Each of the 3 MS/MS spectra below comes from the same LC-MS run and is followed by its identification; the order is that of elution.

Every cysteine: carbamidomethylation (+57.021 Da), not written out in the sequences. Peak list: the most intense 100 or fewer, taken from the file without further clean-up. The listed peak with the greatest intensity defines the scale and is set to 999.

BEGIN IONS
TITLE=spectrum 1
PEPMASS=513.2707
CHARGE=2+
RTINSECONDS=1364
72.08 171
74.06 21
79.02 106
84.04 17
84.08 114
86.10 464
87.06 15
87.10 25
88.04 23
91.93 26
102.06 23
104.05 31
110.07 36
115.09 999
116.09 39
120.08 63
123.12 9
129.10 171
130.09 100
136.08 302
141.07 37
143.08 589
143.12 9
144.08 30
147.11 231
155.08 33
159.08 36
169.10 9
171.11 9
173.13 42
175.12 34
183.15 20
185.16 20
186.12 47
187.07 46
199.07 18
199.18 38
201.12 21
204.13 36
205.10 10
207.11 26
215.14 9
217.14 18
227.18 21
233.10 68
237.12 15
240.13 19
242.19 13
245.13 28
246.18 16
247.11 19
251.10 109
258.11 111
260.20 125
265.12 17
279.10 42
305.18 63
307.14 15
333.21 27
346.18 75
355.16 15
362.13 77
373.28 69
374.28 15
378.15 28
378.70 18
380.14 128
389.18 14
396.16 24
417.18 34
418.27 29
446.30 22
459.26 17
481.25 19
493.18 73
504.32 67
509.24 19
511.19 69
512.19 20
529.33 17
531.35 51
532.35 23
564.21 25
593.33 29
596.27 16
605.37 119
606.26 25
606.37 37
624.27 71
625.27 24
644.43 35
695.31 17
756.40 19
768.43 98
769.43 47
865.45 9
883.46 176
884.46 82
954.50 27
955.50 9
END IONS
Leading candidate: AADYTMLIK (99%)
Molecular formula: C46H76N10O14S | Calculated mass: 1024.5263 Da
Fragment ions: 74.06: T immonium, 84.08: K-17 immonium, 86.10: L/I immonium, 87.10: L/I immonium isotope, 88.04: D immonium, 104.05: M immonium, 115.09: a2, 116.09: a2 isotope, 129.10: y1-18, 130.09: y1-17, 136.08: Y immonium, 143.08: b2, 144.08: b2 isotope, 147.11: y1, 159.08: internal-AD-28, 187.07: internal-AD, 199.18: internal-LI-28, 205.10: internal-TM-28, 217.14: internal-ML-28, 227.18: internal-LI, 233.10: internal-TM, 237.12: internal-YT-28, 242.19: y2-18, 245.13: internal-ML, 247.11: internal-YT-18, 251.10: internal-DY-28, 258.11: b3, 260.20: y2, 265.12: internal-YT, 279.10: internal-DY, 346.18: internal-TML, 362.13: internal-DYT-18, 373.28: y3, 374.28: y3 isotope, 378.15: internal-YTM-18, 380.14: internal-DYT, 396.16: internal-YTM, 459.26: internal-TMLI, 504.32: y4, 509.24: internal-YTML, 511.19: internal-DYTM, 512.19: internal-DYTM isotope, 605.37: y5, 606.37: y5 isotope, 768.43: y6, 769.43: y6 isotope, 865.45: y7-18, 883.46: y7, 884.46: y7 isotope, 954.50: y8, 955.50: y8 isotope

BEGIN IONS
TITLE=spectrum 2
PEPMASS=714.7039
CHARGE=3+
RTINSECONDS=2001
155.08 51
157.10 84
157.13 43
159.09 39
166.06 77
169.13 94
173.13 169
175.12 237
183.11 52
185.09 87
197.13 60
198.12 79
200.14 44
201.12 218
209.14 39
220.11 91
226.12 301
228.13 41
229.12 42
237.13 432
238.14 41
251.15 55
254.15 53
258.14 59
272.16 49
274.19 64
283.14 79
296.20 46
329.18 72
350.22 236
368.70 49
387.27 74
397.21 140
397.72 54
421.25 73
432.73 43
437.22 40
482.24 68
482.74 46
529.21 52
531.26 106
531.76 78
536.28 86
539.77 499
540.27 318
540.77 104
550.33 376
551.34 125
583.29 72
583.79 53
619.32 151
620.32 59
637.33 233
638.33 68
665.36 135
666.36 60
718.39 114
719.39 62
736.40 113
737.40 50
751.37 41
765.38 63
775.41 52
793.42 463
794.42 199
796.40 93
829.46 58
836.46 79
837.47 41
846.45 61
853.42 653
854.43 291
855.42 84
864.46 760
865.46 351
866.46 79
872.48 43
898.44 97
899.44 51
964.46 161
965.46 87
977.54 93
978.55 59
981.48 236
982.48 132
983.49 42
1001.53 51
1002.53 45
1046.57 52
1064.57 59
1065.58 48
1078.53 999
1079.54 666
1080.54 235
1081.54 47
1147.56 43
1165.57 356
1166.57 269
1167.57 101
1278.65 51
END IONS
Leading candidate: VHIADTVGAISPQGMDYLVR (99%)
Molecular formula: C94H152N26O29S | Calculated mass: 2141.0939 Da
Fragment ions: 157.10: internal-VG, 173.13: internal-TV-28, 175.12: y1, 183.11: internal-TV-18, 185.09: internal-SP, 198.12: internal-PQ-28, 201.12: internal-TV, 209.14: a2, 226.12: internal-PQ, 228.13: internal-VGA, 237.13: b2, 238.14: b2 isotope, 251.15: internal-HI, 254.15: internal-AIS-18, 258.14: internal-TVG, 272.16: internal-AIS, 274.19: y2, 283.14: internal-PQG, 329.18: internal-TVGA, 350.22: b3, 368.70: b7^2+, 387.27: y3, 397.21: b8^2+, 397.72: b8^2+ isotope, 421.25: b4, 432.73: b9^2+, 437.22: internal-HIAD, 482.24: y8-18^2+, 482.74: y8-18^2+ isotope, 529.21: internal-PQGMD, 531.26: y9-17^2+, 531.76: y9-17^2+ isotope, 536.28: b5, 539.77: y9^2+, 540.27: y9^2+ isotope, 540.77: y9^2+ 2nd isotope, 550.33: y4, 551.34: y4 isotope, 583.29: y10^2+, 583.79: y10^2+ isotope, 619.32: b6-18, 620.32: b6-18 isotope, 637.33: b6, 638.33: b6 isotope, 665.36: y5, 666.36: y5 isotope, 718.39: b7-18, 719.39: b7-18 isotope, 736.40: b7, 737.40: b7 isotope, 775.41: b8-18, 793.42: b8, 794.42: b8 isotope, 796.40: y6, 836.46: a9, 837.47: a9 isotope, 846.45: b9-18, 853.42: y7, 854.43: y7 isotope, 855.42: y7 2nd isotope, 864.46: b9, 865.46: b9 isotope, 866.46: b9 2nd isotope, 964.46: y8-17, 965.46: y8-17 isotope, 977.54: b10, 978.55: b10 isotope, 981.48: y8, 982.48: y8 isotope, 983.49: y8 2nd isotope, 1046.57: b11-18, 1064.57: b11, 1065.58: b11 isotope, 1078.53: y9, 1079.54: y9 isotope, 1080.54: y9 2nd isotope, 1081.54: y9 3rd isotope, 1147.56: y10-18, 1165.57: y10, 1166.57: y10 isotope, 1167.57: y10 2nd isotope, 1278.65: y11

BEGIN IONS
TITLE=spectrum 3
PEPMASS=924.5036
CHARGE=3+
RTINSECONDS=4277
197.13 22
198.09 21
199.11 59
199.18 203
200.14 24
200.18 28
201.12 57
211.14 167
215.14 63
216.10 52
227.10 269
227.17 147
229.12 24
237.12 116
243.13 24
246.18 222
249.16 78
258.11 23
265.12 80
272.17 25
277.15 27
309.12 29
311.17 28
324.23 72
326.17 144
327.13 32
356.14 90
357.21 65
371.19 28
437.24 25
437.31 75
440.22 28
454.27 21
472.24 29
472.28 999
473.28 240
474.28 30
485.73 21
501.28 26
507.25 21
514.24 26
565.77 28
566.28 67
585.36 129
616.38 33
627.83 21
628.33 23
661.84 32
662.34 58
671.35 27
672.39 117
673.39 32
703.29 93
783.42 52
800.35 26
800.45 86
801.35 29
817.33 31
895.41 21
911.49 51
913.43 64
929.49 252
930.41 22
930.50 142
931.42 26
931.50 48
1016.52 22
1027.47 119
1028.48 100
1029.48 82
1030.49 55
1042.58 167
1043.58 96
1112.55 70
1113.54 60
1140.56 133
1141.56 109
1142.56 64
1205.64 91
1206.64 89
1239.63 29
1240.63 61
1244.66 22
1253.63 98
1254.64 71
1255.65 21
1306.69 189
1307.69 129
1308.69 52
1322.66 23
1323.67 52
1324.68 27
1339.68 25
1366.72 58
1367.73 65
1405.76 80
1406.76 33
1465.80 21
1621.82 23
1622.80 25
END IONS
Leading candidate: LIPLPEESM[+15.9949]LGGLVTYIEQSLPEVK (90%)
Molecular formula: C126H207N27O40S | Calculated mass: 2770.4714 Da
Fragment ions: 198.09: internal-QS-18, 199.11: internal-PE-28, 199.18: a2, 200.18: a2 isotope, 201.12: internal-VT, 211.14: internal-IP, 215.14: internal-IE-28, 216.10: internal-QS, 227.10: internal-PE, 227.17: b2, 229.12: internal-EV, 237.12: internal-TY-28, 243.13: internal-IE, 246.18: y2, 249.16: internal-YI-28, 258.11: internal-EQ, 265.12: internal-TY, 277.15: internal-YI, 324.23: b3, 326.17: internal-PEV, 356.14: internal-PEE, 357.21: y3-18, 371.19: internal-IEQ, 437.24: internal-PLPE, 437.31: b4, 454.27: y4-18, 472.28: y4, 473.28: y4 isotope, 474.28: y4 2nd isotope, 566.28: internal-PLPEE, 585.36: y5, 672.39: y6, 673.39: y6 isotope, 703.29: internal-PEESM[+15.9949]L, 783.42: y7-17, 800.45: y7, 911.49: y8-18, 929.49: y8, 930.50: y8 isotope, 931.50: y8 2nd isotope, 1042.58: y9, 1043.58: y9 isotope, 1205.64: y10, 1206.64: y10 isotope, 1253.63: b12, 1254.64: b12 isotope, 1255.65: b12 2nd isotope, 1306.69: y11, 1307.69: y11 isotope, 1308.69: y11 2nd isotope, 1366.72: b13, 1367.73: b13 isotope, 1405.76: y12, 1406.76: y12 isotope, 1465.80: b14

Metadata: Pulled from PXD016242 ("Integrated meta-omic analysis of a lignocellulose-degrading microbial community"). Experimental condition: organism: SEM1b microbial consortium (Ruminiclostridium thermocellum, Coprothermobacter proteolyticus, Methanothermobacter thermautotrophicus and others); material: cells from culture; medium: spruce cellulose medium; time: 13 h. The protease used was trypsin. Setup: Q Exactive, HCD.